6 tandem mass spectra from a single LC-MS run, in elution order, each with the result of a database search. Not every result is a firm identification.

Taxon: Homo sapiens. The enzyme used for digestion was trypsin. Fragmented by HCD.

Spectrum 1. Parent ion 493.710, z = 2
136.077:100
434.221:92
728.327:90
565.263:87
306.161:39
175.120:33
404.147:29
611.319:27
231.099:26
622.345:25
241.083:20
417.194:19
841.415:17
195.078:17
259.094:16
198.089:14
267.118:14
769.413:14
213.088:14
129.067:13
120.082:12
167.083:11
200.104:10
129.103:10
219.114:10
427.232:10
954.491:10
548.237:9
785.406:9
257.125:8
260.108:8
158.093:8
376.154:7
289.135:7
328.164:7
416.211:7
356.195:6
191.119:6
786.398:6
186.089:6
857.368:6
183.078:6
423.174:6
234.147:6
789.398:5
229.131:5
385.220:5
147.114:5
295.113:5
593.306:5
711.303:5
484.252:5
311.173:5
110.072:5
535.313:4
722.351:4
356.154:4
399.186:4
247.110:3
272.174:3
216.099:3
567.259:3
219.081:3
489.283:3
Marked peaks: y1 +R 175.12; y2 +M 306.16; y3 +Q 434.22; y4 +M 565.26; y5 +Y 728.33; y6 +E 857.37; b2 +EE 259.09; y1-NH3 158.09; y2-NH3 289.14; y3-H2O 416.21; y3-NH3 417.19; y4-NH3 548.24; y5-NH3 711.30; y5-NH3²⁺ 356.15; b2-H2O 241.08; b3-H2O 404.15; a2 231.10; int MQ 260.11; int YM-CO 267.12; int YM 295.11; int YMQ 423.17; imm. Y 136.08
Top candidate: EEYMQMR
Confidence: 99%

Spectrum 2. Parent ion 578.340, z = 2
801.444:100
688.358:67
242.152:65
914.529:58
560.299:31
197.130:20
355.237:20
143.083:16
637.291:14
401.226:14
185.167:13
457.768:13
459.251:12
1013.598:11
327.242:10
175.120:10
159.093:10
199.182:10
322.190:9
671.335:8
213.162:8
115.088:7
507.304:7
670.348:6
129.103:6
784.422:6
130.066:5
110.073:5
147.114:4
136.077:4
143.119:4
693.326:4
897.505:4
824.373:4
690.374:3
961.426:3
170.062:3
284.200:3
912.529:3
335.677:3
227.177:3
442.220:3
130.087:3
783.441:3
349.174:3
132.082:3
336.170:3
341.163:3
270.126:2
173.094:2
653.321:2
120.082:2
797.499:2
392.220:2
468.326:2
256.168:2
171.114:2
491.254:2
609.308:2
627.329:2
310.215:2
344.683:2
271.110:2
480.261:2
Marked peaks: y1 +R 175.12; y2 +F 322.19; y3 +H 459.25; y4 +T 560.30; y5 +Q 688.36; y5²⁺ 344.68; y6 +I 801.44; y6²⁺ 401.23; y7 +I 914.53; y7²⁺ 457.77; y8 +V 1013.60; y8²⁺ 507.30; b2 +AA 143.08; b3 +V 242.15; b4 +I 355.24; b5 +I 468.33; y3-NH3 442.22; y5-H2O 670.35; y5-NH3 671.34; y5-H2O²⁺ 335.68; y5-NH3²⁺ 336.17; y6-NH3 784.42; y6-H2O²⁺ 392.22; y7-NH3 897.51; a2 115.09; a4 327.24; int AV-CO 143.12; int AV 171.11; int VI-CO 185.17; int II-CO 199.18; int VI 213.16; int II 227.18; int AVI 284.20; int IQTH 480.26; imm. H 110.07; imm. F 120.08
Top candidate: AAVIIQTHFR
Confidence: 99%

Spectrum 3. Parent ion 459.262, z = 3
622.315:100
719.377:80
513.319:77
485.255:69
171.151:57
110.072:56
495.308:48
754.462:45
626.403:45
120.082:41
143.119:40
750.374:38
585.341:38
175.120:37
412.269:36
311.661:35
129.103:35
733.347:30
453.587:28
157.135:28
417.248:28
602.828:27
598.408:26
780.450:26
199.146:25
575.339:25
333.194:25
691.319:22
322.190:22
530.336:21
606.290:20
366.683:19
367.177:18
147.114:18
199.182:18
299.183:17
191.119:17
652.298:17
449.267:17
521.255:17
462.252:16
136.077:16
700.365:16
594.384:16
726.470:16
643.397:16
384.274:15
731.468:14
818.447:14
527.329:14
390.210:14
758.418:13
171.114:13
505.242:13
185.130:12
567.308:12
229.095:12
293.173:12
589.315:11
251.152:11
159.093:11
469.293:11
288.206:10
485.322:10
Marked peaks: y1 +R 175.12; y2 +F 322.19; y3 +Y 485.26; y4 +H 622.32; y4²⁺ 311.66; y5 +Q 750.37; b3 +RAA 299.18; b4 +I 412.27; b5 +T 513.32; b6 +L 626.40; b7 +Q 754.46; y5-NH3 733.35; y5-NH3²⁺ 367.18; b5-H2O 495.31; a4 384.27; a5 485.32; a6 598.41; a7 726.47; precursor-NH3³⁺ 453.59; int AI-CO 157.14; int AI 185.13; imm. H 110.07; imm. F 120.08; imm. Y 136.08
Top candidate: RAAITLQHYFR
Confidence: 99%

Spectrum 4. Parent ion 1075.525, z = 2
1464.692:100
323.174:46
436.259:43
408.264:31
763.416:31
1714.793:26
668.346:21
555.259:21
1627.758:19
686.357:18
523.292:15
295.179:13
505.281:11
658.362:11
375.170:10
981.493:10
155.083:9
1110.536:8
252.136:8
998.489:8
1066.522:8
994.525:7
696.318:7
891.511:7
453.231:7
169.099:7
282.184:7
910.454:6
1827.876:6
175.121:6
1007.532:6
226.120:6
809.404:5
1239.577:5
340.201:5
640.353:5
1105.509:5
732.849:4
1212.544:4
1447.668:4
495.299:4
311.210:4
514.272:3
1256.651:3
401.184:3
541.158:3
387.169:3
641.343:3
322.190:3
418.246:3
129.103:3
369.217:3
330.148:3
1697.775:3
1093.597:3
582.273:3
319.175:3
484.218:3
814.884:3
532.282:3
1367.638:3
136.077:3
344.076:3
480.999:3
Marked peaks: y1 +R 175.12; y2 +F 322.19; y3 +M 453.23; y4 +E 582.27; y5 +N 696.32; y6 +L 809.40; y7 +T 910.45; y8 +A 981.49; y9 +E 1110.54; y10 +E 1239.58; y11 +Q 1367.64; y12 +P 1464.69; y12²⁺ 732.85; y13 +Y 1627.76; y14 +S 1714.79; y15 +L 1827.88; y17²⁺ +PA 998.49; b2 +PG 155.08; b3 +P 252.14; b4 +A 323.17; b5 +L 436.26; b6 +S 523.29; b7 +Y 686.36; y12-NH3 1447.67; y14-NH3 1697.78; b5-H2O 418.25; b6-H2O 505.28; b7-H2O 668.35; a4 295.18; a5 408.26; a6 495.30; a7 658.36; precursor-H2O²⁺ 1066.52; int PA 169.10; int PQ 226.12; int PAL 282.18; int PALS 369.22; int PALSY 532.28; imm. Y 136.08
Top candidate: PGPALSYPQEEATLNEMFR
Confidence: 99%

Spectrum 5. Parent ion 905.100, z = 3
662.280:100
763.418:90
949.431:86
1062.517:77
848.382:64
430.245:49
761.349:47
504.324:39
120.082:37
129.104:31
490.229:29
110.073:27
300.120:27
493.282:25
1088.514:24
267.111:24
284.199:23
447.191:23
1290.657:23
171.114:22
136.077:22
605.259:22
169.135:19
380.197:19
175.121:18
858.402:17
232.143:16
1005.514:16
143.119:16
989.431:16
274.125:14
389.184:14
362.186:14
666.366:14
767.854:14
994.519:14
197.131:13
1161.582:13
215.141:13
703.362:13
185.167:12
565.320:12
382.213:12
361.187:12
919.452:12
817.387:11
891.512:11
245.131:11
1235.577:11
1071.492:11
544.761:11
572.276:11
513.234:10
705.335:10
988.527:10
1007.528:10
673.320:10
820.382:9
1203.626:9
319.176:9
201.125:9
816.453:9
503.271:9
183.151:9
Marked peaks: y1 +R 175.12; y2 +G 232.14; y3 +E 361.19; y4 +E 490.23; y5 +D 605.26; y6 +G 662.28; y7 +V 761.35; y8 +S 848.38; y9 +T 949.43; y10 +I 1062.52; y11 +V 1161.58; b2 +IT 215.14; b5 +NN(+0.98)Q 572.28; b6 +T 673.32; b8 +GQ 858.40; b10 +MV 1088.51; b11 +F 1235.58; y17-H2O²⁺ 919.45; b2-H2O 197.13; b10-NH3 1071.49; int TV 201.13; imm. F 120.08
Top candidate: ITNN(+0.98)QTGQMVFSETVITSVGDEEGR
Confidence: 35%
Alternative assignments: ITN(+0.98)NQTGQMVFSETVITSVGDEEGR (confidence 35%); ITNNQ(+0.98)TGQMVFSETVITSVGDEEGR (confidence 30%)
Positional isomers that this scan does not fully resolve.

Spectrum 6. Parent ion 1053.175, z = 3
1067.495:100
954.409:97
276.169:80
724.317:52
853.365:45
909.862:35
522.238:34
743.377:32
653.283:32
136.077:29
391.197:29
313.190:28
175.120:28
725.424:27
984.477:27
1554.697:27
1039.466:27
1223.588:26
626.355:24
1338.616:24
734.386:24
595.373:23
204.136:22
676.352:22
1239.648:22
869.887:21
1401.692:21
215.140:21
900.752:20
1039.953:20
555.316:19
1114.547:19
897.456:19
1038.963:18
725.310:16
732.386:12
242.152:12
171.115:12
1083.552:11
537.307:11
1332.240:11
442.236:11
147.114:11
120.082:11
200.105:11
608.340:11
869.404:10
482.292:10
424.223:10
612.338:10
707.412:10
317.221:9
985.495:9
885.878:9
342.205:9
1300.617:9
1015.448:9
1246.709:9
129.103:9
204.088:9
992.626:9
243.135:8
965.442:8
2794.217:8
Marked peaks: y1 +R 175.12; y2 +T 276.17; y3 +D 391.20; y4 +M 522.24; y5 +M 653.28; y6 +A 724.32; y7 +E 853.37; y8 +T 954.41; y9 +L 1067.50; y11 +GV 1223.59; y12 +D 1338.62; y14 +SE 1554.70; b2 +EI 243.14; b4 +AQ 442.24; b5 +L 555.32; b6 +A 626.36; b7 +V 725.42; b4-H2O 424.22; b5-H2O 537.31; b6-H2O 608.34; b7-H2O 707.41; a2 215.14; int AV 171.12; int AQ 200.11; int QL 242.15; int IAQ 313.19; imm. Y 136.08
Top candidate: EIAQLAVSWQATAYASEDGVLTEAMMDTR
Confidence: 99%